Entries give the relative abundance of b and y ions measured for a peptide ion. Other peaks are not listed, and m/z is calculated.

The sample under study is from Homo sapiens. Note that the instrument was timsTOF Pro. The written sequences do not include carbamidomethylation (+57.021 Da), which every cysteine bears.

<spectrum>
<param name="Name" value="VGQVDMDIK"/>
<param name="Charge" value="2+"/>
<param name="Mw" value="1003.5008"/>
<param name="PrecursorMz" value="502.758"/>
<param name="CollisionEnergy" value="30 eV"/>
<masses>260.197 621.291 720.360 858.403 905.440</masses>
<heights>538 338 386 999 462</heights>
<assignment>"y2" "y5" "y6" "b8" "y8"</assignment>
</spectrum>

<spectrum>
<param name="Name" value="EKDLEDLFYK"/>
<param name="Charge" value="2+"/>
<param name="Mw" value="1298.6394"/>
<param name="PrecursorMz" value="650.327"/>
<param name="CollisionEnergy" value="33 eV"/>
<masses>310.176 373.172 457.245 486.256 570.329 685.356 730.325 814.398 843.409 927.482 990.478 1042.509</masses>
<heights>765 693 806 999 483 685 459 572 701 604 346 669</heights>
<assignment>"y2" "b3" "y3" "b4" "y4" "y5" "b6" "y6" "b7" "y7" "b8" "y8"</assignment>
</spectrum>

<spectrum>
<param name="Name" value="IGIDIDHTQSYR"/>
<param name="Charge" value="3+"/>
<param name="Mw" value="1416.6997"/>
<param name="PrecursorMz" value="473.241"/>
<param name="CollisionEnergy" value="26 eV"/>
<masses>338.182 396.193 425.214 453.707 510.249 567.762 624.304 652.815 654.321 791.379 906.406</masses>
<heights>527 568 335 472 240 999 534 691 315 445 616</heights>
<assignment>"y2" "y6^2+" "y3" "y7^2+" "y8^2+" "y9^2+" "y10^2+" "y11^2+" "y5" "y6" "y7"</assignment>
</spectrum>

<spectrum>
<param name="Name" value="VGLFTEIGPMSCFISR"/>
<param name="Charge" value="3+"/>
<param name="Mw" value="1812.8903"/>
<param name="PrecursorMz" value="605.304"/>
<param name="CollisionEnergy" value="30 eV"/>
<masses>262.151 270.181 341.671 375.235 385.187 417.250 450.707 499.233 518.297 522.303 527.744 647.340 648.807 682.334 699.331 760.424 769.366 817.445 900.407 997.459 1045.539 1054.481 1167.565</masses>
<heights>702 360 454 518 261 572 338 585 378 495 625 333 414 432 320 329 999 211 194 166 220 85 126</heights>
<assignment>"y2" "b3" "y5^2+" "y3" "y6^2+" "b4" "y7^2+" "y8^2+" "b5" "y4" "y9^2+" "b6" "y11^2+" "y5" "y12^2+" "b7" "y6" "b8" "y7" "y8" "b10" "y9" "y10"</assignment>
</spectrum>

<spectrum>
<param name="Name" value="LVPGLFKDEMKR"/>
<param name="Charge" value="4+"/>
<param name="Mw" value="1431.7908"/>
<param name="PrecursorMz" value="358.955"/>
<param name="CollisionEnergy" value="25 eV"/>
<masses>403.713 434.254 477.247 563.297 678.324 806.419 953.487 1123.593</masses>
<heights>999 676 293 646 504 878 585 202</heights>
<assignment>"y6^2+" "y3" "y7^2+" "y4" "y5" "y6" "y7" "y9"</assignment>
</spectrum>

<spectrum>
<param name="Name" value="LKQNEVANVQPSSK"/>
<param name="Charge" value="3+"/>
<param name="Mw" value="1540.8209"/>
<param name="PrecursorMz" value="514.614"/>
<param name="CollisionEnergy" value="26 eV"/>
<masses>234.145 242.186 321.177 370.245 392.222 418.230 449.243 484.288 498.777 546.288 613.330 645.357 712.399 759.400 783.436 830.437 897.479 996.547</masses>
<heights>386 489 619 288 760 999 282 396 510 451 576 635 554 505 348 418 375 223</heights>
<assignment>"y2" "b2" "y3" "b3" "b7^2+" "y4" "b8^2+" "b4" "b9^2+" "y5" "b5" "y6" "b6" "y7" "b7" "y8" "b8" "b9"</assignment>
</spectrum>

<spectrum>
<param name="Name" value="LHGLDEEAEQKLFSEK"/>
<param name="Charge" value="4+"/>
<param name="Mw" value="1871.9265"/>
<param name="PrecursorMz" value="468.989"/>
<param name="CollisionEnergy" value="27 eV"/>
<masses>251.150 276.155 308.172 363.187 421.256 440.250 510.256 536.283 540.290 623.340 665.325 751.435 879.493</masses>
<heights>705 403 596 511 410 434 736 619 643 999 558 751 372</heights>
<assignment>"b2" "y2" "b3" "y3" "b4" "y7^2+" "y4" "b5" "y9^2+" "y5" "b6" "y6" "y7"</assignment>
</spectrum>

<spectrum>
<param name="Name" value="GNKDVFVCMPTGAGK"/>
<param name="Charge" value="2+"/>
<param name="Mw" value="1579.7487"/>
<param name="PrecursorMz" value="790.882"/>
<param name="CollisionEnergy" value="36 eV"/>
<masses>332.193 514.262 661.330 760.399 821.364 920.429 920.433 1067.501 1148.523</masses>
<heights>807 833 909 922 692 115 768 999 307</heights>
<assignment>"y4" "b5" "b6" "b7" "y8" "b8" "y9" "y10" "b10"</assignment>
</spectrum>

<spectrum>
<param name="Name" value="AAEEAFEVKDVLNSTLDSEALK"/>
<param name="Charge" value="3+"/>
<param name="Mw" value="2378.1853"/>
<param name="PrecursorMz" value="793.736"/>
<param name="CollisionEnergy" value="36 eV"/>
<masses>388.213 401.167 460.277 472.204 482.253 488.243 545.756 547.309 619.272 662.336 708.854 748.315 752.370 766.912 775.420 816.446 847.383 859.436 876.467 880.967 954.502 963.499 975.478 1054.542 1060.505 1077.542 1090.505 1119.063 1189.573 1190.626 1404.722 1416.701</masses>
<heights>762 633 534 541 640 602 602 671 389 679 915 404 793 671 717 633 275 366 679 503 389 488 999 534 359 564 427 389 168 275 69 328</heights>
<assignment>"y7^2+" "b4" "y4" "b5" "y9^2+" "b9^2+" "b10^2+" "y5" "b6" "y6" "b13^2+" "b7" "b14^2+" "y14^2+" "y7" "y15^2+" "b8" "b16^2+" "y8" "y16^2+" "y17^2+" "y9" "b9" "y19^2+" "b20^2+" "y10" "b10" "y20^2+" "b11" "y11" "y13" "b13"</assignment>
</spectrum>

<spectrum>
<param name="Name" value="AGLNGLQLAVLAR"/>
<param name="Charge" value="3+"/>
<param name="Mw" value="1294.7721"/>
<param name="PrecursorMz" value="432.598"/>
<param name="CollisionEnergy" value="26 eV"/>
<masses>242.150 458.309 526.298 529.346 642.430 654.357 767.441 770.488</masses>
<heights>429 809 330 999 388 355 396 627</heights>
<assignment>"b3" "y4" "b6" "y5" "y6" "b7" "b8" "y7"</assignment>
</spectrum>

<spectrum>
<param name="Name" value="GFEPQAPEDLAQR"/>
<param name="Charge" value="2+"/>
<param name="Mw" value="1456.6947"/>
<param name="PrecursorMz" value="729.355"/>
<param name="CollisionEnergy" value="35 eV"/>
<masses>303.178 334.140 374.215 431.193 487.299 559.251 602.326 630.288 727.341 731.368 828.421 899.458 1027.517 1124.569 1253.612</masses>
<heights>156 332 158 158 475 115 280 387 156 160 999 270 143 300 107</heights>
<assignment>"y2" "b3" "y3" "b4" "y4" "b5" "y5" "b6" "b7" "y6" "y7" "y8" "y9" "y10" "y11"</assignment>
</spectrum>

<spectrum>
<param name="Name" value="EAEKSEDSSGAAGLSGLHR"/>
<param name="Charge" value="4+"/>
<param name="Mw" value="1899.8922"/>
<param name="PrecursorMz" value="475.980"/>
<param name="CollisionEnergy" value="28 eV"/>
<masses>312.178 370.214 405.733 425.262 482.283 513.278 569.315 674.299 682.399 739.421 810.458 876.358 881.495 938.517</masses>
<heights>766 502 337 355 631 349 999 454 558 552 343 159 135 447</heights>
<assignment>"y2" "y7^2+" "y8^2+" "y3" "y4" "y11^2+" "y5" "b6" "y6" "y7" "y8" "b8" "y9" "y10"</assignment>
</spectrum>

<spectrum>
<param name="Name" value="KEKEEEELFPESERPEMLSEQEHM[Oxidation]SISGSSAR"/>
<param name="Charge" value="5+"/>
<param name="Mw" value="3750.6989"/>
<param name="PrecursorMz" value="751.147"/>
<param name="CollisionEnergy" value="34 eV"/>
<masses>258.145 386.240 387.187 420.220 451.709 477.242 508.251 515.282 524.746 564.274 581.785 644.325 653.296 677.358 761.334 764.390 773.368 817.876 902.410 911.425 929.447 947.917 1015.494 1048.484 1162.563</masses>
<heights>599 410 450 320 468 112 536 324 999 320 450 225 396 90 158 671 400 351 378 175 351 274 261 126 234</heights>
<assignment>"b2" "b3" "b6^2+" "y4" "b7^2+" "y5" "b8^2+" "b4" "y10^2+" "y6" "b9^2+" "b5" "y12^2+" "y7" "y14^2+" "y8" "b6" "y15^2+" "b7" "y9" "b15^2+" "y17^2+" "b8" "y10" "b9"</assignment>
</spectrum>